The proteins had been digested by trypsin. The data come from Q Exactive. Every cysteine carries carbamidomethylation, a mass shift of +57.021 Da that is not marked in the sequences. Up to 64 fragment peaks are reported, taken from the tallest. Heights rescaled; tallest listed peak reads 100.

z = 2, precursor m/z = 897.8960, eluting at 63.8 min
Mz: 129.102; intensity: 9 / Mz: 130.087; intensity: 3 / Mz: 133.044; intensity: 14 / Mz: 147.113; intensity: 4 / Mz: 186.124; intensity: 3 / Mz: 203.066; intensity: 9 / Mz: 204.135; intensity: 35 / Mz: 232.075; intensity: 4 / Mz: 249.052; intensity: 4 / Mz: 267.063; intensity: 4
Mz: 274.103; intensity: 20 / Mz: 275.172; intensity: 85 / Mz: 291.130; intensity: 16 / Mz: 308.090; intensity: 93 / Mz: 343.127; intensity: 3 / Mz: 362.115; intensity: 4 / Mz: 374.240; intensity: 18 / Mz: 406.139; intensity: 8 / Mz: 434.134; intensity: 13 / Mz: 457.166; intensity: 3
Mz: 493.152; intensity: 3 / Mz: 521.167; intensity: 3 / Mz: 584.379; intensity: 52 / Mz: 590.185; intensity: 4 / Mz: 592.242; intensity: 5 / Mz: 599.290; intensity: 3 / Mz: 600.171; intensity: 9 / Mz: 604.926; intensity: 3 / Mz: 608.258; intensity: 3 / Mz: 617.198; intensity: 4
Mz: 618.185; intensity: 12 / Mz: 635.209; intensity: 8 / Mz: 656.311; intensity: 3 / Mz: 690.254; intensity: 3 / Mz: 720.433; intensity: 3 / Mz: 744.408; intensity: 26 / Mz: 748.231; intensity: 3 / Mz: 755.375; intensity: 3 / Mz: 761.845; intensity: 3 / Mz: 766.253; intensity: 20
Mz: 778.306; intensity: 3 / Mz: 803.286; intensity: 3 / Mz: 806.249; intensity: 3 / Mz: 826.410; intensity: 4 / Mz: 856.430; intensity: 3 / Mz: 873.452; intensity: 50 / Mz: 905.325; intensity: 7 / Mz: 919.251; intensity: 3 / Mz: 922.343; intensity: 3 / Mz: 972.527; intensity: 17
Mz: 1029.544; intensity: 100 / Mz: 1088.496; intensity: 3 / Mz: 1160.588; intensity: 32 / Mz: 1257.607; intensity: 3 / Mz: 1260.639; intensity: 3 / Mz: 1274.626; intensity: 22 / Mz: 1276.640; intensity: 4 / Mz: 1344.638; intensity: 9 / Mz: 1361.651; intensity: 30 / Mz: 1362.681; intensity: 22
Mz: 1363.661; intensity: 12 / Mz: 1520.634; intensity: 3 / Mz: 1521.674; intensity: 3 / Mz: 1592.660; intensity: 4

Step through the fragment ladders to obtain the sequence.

The uncharged mass of the precursor at m/z 897.8960 (2+) is 1793.777 Da.

y series, read from the C-terminus, starting from water plus a proton (19.018):
y1 147.113: +128.095 = K
y2 204.135: +57.022 = G
y3 275.172: +71.037 = A
y4 374.240: +99.068 = V
y6 584.379: +210.139 = perhaps L/I + P (order unknown)
y7 744.408: +160.029 = C(+57.02)
y8 873.452: +129.044 = E
y9 972.527: +99.075 = V
y10 1029.544: +57.017 = G
y11 1160.588: +131.044 = M
y12 1274.626: +114.038 = N
y13 1361.651: +87.025 = S
y14 1521.674: +160.023 = C(+57.02)
Difference between MH+ and the last y ion: 273.11 = perhaps C(+57.02) + L/I, or S + W (order unknown)

b ladder, read from the N-terminal end, beginning with a proton (1.007):
b2 203.066: +202.059 = perhaps A + M, or D + S (order unknown)
b3 274.103: +71.037 = A
b4 434.134: +160.031 = C(+57.02)
b5 521.167: +87.033 = S
b6 635.209: +114.042 = N
b7 766.253: +131.044 = M
b? 922.343: +156.090 = perhaps R, or G + V (order unknown)
b? 1520.634: +598.291 = unidentified residues
Subtracting water and the last b ion from MH+: 256.14 = perhaps K + Q (order unknown)

So far the sequence reads (202.059 Da)ACSNMGVEC(210.139 Da)VAGK, with masses in place of the unread parts.

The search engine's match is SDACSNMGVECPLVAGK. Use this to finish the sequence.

Gap 202.059 -> SD (202.059)
Gap 210.139 -> PL (210.137)
Total: 1793.775 Da calculated, 1793.777 Da from the precursor.

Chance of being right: 0.99
Assigned peaks: y1 at 147.113 | y2 at 204.135 | y3 at 275.172 | y4 at 374.240 | y6 at 584.379 | y7 at 744.408 | y8 at 873.452 | y9 at 972.527 | y10 at 1029.544 | y11 at 1160.588 | y12 at 1274.626 | y13 at 1361.651 | y14 at 1521.674 | b2 at 203.066 | b3 at 274.103 | b4 at 434.134 | b5 at 521.167 | b6 at 635.209 | b7 at 766.253 | b9 at 922.343 | b14 at 1520.634 | y1-H2O at 129.102 | y1-NH3 at 130.087 | y2-H2O at 186.124 | y8-NH3 at 856.430 | y12-NH3 at 1257.607 | y13-NH3 at 1344.638 | b6-H2O at 617.198 | b6-NH3 at 618.185 | b7-H2O at 748.231 | b8-NH3 at 806.249 | b9-NH3 at 905.325 | a4 at 406.139 | AC internal at 232.075 | CSN internal at 362.115 | CSNM internal at 493.152 | imm(C(cam)) at 133.044